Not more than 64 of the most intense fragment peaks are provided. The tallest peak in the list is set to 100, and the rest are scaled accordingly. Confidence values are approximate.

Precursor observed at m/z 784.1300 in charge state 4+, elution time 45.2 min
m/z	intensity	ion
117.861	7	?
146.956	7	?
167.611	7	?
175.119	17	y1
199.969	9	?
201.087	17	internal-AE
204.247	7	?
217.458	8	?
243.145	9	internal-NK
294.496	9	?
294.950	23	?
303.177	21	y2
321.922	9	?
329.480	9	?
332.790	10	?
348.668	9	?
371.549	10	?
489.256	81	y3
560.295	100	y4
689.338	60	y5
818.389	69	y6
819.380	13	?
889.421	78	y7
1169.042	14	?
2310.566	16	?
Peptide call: IQNKPYTETVDSDGRPDEVVAEEAWQR isolated at M+1
Confidence: 90%
Share of listed intensity explained: 73%
Protein's organism: Homo sapiens
Measured neutral mass: 3132.491 Da (M+1 peak)
Stretches of unproven order: I1-V20

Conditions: The origin of the sample is Homo sapiens. Digestion was done with trypsin. Fragmentation = HCD.